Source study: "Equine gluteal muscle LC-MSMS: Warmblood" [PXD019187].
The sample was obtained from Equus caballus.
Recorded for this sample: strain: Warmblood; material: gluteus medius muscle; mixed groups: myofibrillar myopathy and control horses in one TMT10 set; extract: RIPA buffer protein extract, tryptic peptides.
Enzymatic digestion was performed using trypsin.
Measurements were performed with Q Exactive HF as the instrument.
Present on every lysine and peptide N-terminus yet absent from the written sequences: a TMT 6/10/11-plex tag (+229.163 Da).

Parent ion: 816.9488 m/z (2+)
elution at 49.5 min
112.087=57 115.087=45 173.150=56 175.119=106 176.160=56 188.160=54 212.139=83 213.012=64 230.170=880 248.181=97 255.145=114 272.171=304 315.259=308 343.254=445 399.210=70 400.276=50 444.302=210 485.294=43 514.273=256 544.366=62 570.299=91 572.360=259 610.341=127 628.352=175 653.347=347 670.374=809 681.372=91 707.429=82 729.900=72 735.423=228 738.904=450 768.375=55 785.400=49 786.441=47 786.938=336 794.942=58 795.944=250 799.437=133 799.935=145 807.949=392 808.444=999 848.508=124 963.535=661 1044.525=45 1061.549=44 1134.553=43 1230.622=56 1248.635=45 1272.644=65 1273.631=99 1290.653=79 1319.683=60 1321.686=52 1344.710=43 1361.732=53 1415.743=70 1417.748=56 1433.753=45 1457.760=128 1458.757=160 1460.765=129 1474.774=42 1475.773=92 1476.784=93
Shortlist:
* LTQYIDGQGRPR [99%]
Mods: only the fixed ones | Elemental formula: C68[13C]4H118N21[15N]O21 | Calculated mass: 1631.8946 Da | Share of listed intensity explained: 66% | Bond coverage: 9 of 11 | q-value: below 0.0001 | Observed mass: 1631.883 Da | Order not shown by the fragments: G7-Q8, G9-R10
Assigned peaks:
112.087=57 [imm. R-NH3] 115.087=45 [n/a] 173.150=56 [n/a] 175.119=106 [y1] 176.160=56 [n/a] 188.160=54 [n/a] 212.139=83 [n/a] 213.012=64 [n/a] 230.170=880 [whole tag] 248.181=97 [n/a] 255.145=114 [y2-NH3] 272.171=304 [y2] 315.259=308 [a1] 343.254=445 [b1] 399.210=70 [internal-GQGR] 400.276=50 [n/a] 444.302=210 [b2] 485.294=43 [y4] 514.273=256 [n/a] 544.366=62 [a3] 570.299=91 [n/a] 572.360=259 [b3] 610.341=127 [n/a] 628.352=175 [n/a] 653.347=347 [y6-NH3] 670.374=809 [y6] 681.372=91 [b10^2] 707.429=82 [a4] 729.900=72 [b11^2] 735.423=228 [b4] 738.904=450 [n/a] 768.375=55 [y7-NH3] 785.400=49 [y7] 786.441=47 [n/a] 786.938=336 [n/a] 794.942=58 [n/a] 795.944=250 [n/a] 799.437=133 [n/a] 799.935=145 [n/a] 807.949=392 [parent-H2O^2] 808.444=999 [parent-NH3^2] 848.508=124 [b5] 963.535=661 [b6] 1044.525=45 [y9-NH3] 1061.549=44 [y9] 1134.553=43 [n/a] 1230.622=56 [n/a] 1248.635=45 [n/a] 1272.644=65 [y11-H2O] 1273.631=99 [y11-NH3] 1290.653=79 [y11] 1319.683=60 [n/a] 1321.686=52 [n/a] 1344.710=43 [b10-NH3] 1361.732=53 [b10] 1415.743=70 [n/a] 1417.748=56 [n/a] 1433.753=45 [n/a] 1457.760=128 [n/a] 1458.757=160 [n/a] 1460.765=129 [n/a] 1474.774=42 [n/a] 1475.773=92 [n/a] 1476.784=93 [n/a]